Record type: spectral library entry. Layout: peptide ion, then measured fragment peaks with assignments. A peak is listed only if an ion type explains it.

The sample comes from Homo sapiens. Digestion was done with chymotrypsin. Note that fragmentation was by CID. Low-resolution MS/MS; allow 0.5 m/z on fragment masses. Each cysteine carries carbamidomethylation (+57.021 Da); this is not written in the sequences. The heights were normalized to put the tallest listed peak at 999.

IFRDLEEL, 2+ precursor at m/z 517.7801
452.32 999 b7²⁺ or y7-H2O²⁺,
508.68 926 parent-H2O²⁺,
645.35 222 b5,
646.34 78 b5 M+1,
774.39 919 y6 or b6,
903.47 740 b7
Match probability: 99%

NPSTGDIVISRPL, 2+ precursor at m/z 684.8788
229.18 211 y2,
385.21 170 y3,
472.24 328 y4,
554.24 242 b6-H2O,
585.40 562 y5,
627.97 460 y12²⁺,
675.70 999 parent-H2O²⁺,
797.60 195 y7,
897.47 226 b9,
969.64 239 y9,
1140.61 644 b11,
1141.64 206 b11 M+1
Match probability: 99%